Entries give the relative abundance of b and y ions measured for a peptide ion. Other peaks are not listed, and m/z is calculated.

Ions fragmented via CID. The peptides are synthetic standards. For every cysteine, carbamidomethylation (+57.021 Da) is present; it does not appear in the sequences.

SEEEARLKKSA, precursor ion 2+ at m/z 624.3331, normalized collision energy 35
217.082/3 <b2>
305.182/7 <y3>
346.124/2 <b3>
387.253/2 <y7^2>
433.277/3 <y4>
451.775/4 <y8^2>
472.246/4 <b8^2>
475.167/2 <b4>
516.296/15 <y9^2>
536.293/49 <b9^2>
546.361/3 <y5>
579.809/100 <b10^2>
580.817/6 <y10^2>
702.462/8 <y6>
773.499/7 <y7>
815.389/7 <b7>
902.542/6 <y8>
943.484/45 <b8>
1031.584/5 <y9>
1071.579/2 <b9>

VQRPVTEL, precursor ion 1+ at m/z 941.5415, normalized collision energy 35
362.192/5 <y3>
384.235/45 <b3>
481.288/2 <b4>
558.313/38 <y5>
580.357/8 <b5>
681.404/8 <b6>
714.414/16 <y6>
810.447/100 <b7>
842.473/3 <y7>

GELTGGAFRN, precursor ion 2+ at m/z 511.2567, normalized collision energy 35
187.071/14 <b2>
289.162/14 <y2>
300.155/21 <b3>
311.159/4 <y6^2>
361.683/4 <y7^2>
401.203/70 <b4>
418.225/71 <y8^2>
436.230/54 <y3>
445.230/36 <b9^2>
458.225/23 <b5>
482.746/66 <y9^2>
564.289/41 <y5>
586.283/14 <b7>
621.310/100 <y6>
722.358/68 <y7>
733.352/9 <b8>
835.442/12 <y8>
889.453/27 <b9>

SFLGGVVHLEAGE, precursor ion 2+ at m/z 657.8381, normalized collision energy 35
205.082/13 <y2>
235.108/16 <b2>
276.119/25 <y3>
328.156/1 <y6^2>
348.192/12 <b3>
377.690/2 <y7^2>
399.219/2 <b8^2>
405.213/10 <b4>
427.224/2 <y8^2>
455.735/2 <y9^2>
462.235/5 <b5>
484.246/3 <y10^2>
518.246/11 <y5>
520.282/10 <b10^2>
540.788/80 <y11^2>
555.801/18 <b11^2>
561.303/18 <b6>
584.311/49 <b12^2>
614.322/12 <y12^2>
754.373/48 <y7>
797.430/10 <b8>
853.441/11 <y8>
910.463/39 <y9>
967.484/88 <y10>
1039.557/100 <b10>
1080.568/36 <y11>
1110.594/66 <b11>
1167.616/22 <b12>

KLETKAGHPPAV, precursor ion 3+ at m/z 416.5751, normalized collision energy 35
189.123/3 <y2>
242.186/2 <b2>
286.176/4 <y3>
300.689/1 <b5^2>
324.677/5 <y7^2>
336.208/2 <b6^2>
364.719/2 <b7^2>
371.229/12 <b3>
383.229/93 <y4>
388.724/16 <y8^2>
433.248/65 <b8^2>
439.248/39 <y9^2>
472.277/3 <b4>
481.775/7 <b9^2>
503.769/11 <y10^2>
520.288/1 <y5>
530.301/8 <b10^2>
560.311/51 <y11^2>
565.819/100 <b11^2>
577.309/4 <y6>
600.372/5 <b5>
648.346/12 <y7>
865.489/1 <b8>

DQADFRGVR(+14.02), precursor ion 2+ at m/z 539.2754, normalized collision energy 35
189.135/4 <y1>
244.093/3 <b2>
315.130/1 <b3>
324.701/57 <y5^2>
345.224/4 <y3>
382.214/3 <y6^2>
417.733/2 <y7^2>
430.157/2 <b4>
481.762/100 <y8^2>
648.394/3 <y5>
733.326/1 <b6>
889.416/6 <b8>

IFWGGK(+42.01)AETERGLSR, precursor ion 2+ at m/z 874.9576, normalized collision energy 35
261.160/4 <b2>
262.151/6 <y2>
375.235/7 <y3>
401.716/7 <b7^2>
409.728/2 <y7^2>
432.257/72 <y4>
447.239/6 <b3>
466.237/2 <b8^2>
474.249/3 <y8^2>
504.261/11 <b4>
509.767/5 <y9^2>
516.761/3 <b9^2>
561.282/5 <b5>
581.282/2 <b10^2>
588.358/56 <y5>
594.820/15 <y10^2>
623.331/24 <y11^2>
651.842/20 <y12^2>
659.333/3 <b11^2>
687.844/13 <b12^2>
717.400/8 <y6>
731.388/18 <b6>
744.881/56 <y13^2>
787.902/6 <b14^2>
802.425/33 <b7>
818.448/100 <y7>
931.467/33 <b8>
947.490/6 <y8>
1018.528/11 <y9>
1032.515/7 <b9>
1161.557/13 <b10>
1188.633/5 <y10>
1245.655/4 <y11>
1302.676/8 <y12>
1317.659/33 <b11>
1374.680/7 <b12>
1487.764/10 <b13>
1488.755/12 <y13>
1574.796/27 <b14>

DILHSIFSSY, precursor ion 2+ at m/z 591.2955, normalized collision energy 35
182.081/33 <y1>
229.118/4 <b2>
269.113/50 <y2>
342.202/1 <b3>
356.145/45 <y3>
413.727/1 <b7^2>
457.243/3 <b8^2>
479.261/7 <b4>
500.759/22 <b9^2>
503.214/51 <y4>
566.293/3 <b5>
616.298/1 <y5>
679.377/53 <b6>
703.330/3 <y6>
826.446/100 <b7>
840.389/3 <y7>
913.478/54 <b8>
953.473/11 <y8>
1000.510/47 <b9>

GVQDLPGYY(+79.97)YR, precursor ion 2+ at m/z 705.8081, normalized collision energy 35
285.156/2 <b3>
338.182/1 <y2>
400.183/5 <b4>
449.678/4 <y6^2>
513.267/38 <b5>
581.212/5 <y3>
610.320/1 <b6>
627.763/11 <y9^2>
677.297/4 <y10^2>
744.275/1 <y4>
801.297/4 <y5>
830.404/3 <b8>
898.349/100 <y6>
1011.434/6 <y7>
1073.434/1 <b9>
1126.460/6 <y8>

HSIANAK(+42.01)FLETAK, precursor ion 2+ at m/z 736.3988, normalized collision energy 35
218.150/2 <y2>
225.098/21 <b2>
319.198/18 <y3>
338.182/12 <b3>
382.706/2 <b7^2>
409.219/14 <b4>
439.753/2 <y7^2>
448.240/17 <y4>
456.240/4 <b8^2>
512.782/4 <b9^2>
523.262/10 <b5>
532.293/1 <y9^2>
561.324/17 <y5>
567.811/4 <y10^2>
577.304/10 <b10^2>
594.299/13 <b6>
627.828/4 <b11^2>
667.869/5 <y12^2>
708.393/37 <y6>
764.405/22 <b7>
878.498/40 <y7>
911.473/26 <b8>
949.535/30 <y8>
1024.557/24 <b9>
1063.578/57 <y9>
1134.615/98 <y10>
1153.600/28 <b10>
1247.699/100 <y11>
1254.648/10 <b11>
1325.685/14 <b12>
1334.731/51 <y12>

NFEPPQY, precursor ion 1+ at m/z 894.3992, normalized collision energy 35
310.140/3 <y2>
407.193/100 <y3>
488.214/53 <b4>
585.267/6 <b5>
713.325/34 <b6>

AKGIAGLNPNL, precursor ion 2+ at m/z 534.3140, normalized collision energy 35
200.139/4 <b2>
246.145/5 <y2>
343.198/80 <y3>
370.245/19 <b4>
441.282/28 <b5>
457.241/85 <y4>
468.767/60 <b10^2>
498.303/5 <b6>
498.795/3 <y10^2>
570.325/2 <y5>
611.388/100 <b7>
627.346/22 <y6>
698.383/27 <y7>
725.430/84 <b8>
822.483/3 <b9>
868.489/10 <y9>
936.526/4 <b10>

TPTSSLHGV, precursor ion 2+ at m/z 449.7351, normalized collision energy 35
175.108/4 <y2>
199.108/32 <b2>
300.155/4 <b3>
312.167/12 <y3>
350.685/16 <y7^2>
362.685/24 <b7^2>
387.187/3 <b4>
391.196/25 <b8^2>
399.211/100 <y8^2>
425.251/6 <y4>
474.219/2 <b5>
512.283/18 <y5>
587.304/3 <b6>
599.315/25 <y6>
700.362/52 <y7>
724.362/5 <b7>
797.415/3 <y8>